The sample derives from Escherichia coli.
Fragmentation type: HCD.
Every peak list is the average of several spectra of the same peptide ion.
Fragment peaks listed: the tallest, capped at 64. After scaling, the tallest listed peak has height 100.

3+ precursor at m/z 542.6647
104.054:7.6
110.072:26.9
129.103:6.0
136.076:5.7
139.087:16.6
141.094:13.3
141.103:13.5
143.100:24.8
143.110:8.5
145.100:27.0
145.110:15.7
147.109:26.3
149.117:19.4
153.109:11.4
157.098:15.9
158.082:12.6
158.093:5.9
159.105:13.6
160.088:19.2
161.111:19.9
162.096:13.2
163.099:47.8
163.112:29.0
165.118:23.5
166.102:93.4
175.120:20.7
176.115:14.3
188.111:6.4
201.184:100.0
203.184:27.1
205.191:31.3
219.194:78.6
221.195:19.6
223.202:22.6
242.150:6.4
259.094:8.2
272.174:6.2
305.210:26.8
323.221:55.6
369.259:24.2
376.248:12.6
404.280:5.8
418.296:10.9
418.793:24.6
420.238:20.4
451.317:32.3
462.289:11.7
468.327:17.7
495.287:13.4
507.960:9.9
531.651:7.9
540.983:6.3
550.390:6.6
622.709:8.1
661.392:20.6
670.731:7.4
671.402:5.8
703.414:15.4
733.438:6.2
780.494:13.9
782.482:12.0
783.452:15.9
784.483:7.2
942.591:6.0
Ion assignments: 175.120 y1 +R, 703.414 y7, 376.248 b1 +[+304.2054]-A, 462.289 b3²⁺ +K[+304.2054]D, 158.093 y1-NH3, 305.210 tag ion
ID: [+304.2054]-AK[+304.2054]DGLALSSR (highly likely, 90%)
Modified residues: an iTRAQ 8-plex tag on the N-terminus and an iTRAQ 8-plex tag on K2
Elemental formula: C56[13C]14H124N20[15N]2O21
Monoisotopic mass: 1624.9722 Da
Bond coverage: 3 of 9
Source protein: Pantothenate synthetase (panC, P31663)
Protein positions: 180-189
Protein's organism: Escherichia coli
Order taken from the database: K2-D3, G4-S9